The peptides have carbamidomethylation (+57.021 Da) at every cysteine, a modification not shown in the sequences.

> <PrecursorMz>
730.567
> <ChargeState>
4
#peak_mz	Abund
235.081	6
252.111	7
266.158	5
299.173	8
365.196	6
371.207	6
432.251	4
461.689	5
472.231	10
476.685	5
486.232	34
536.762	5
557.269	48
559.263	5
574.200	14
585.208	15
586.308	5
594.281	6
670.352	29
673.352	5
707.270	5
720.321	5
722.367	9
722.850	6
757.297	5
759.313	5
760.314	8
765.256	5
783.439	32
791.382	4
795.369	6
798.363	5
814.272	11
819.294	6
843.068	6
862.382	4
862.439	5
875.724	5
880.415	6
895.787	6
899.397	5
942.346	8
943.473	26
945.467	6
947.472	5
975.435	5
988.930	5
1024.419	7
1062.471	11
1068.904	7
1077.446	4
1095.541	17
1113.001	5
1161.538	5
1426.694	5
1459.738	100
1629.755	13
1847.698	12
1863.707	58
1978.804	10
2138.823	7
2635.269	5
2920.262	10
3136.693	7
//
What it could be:
- SHACENDQYGKPGGCSDICLLAN(deam)SHK, 85%
Formula: C118H183N37O44S3
Calculated mass: 2918.2382 Da
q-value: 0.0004
Protein's organism: Homo sapiens
Measured neutral mass: 2918.239 Da
Order not fixed by the main ion series: S1-E5, N6-D7, Y9-K11, P12-D17, S24-K26
Identified fragments:
ion	m/z
b17	1863.707
y5	557.269
y4	486.232
y7	783.439
y6	670.352
y8	943.473
b5	585.208
y15	1629.755
b7	814.272
y8++	472.231
b8	942.346
b19++	1068.904
y3	371.207

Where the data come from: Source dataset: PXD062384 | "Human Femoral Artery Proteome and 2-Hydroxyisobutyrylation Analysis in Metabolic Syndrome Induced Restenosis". Source species: Homo sapiens. The protease used was trypsin. Note that the instrument was timsTOF Pro. Fragment m/z values are singly charged equivalents where a charge could be assigned, and as recorded otherwise.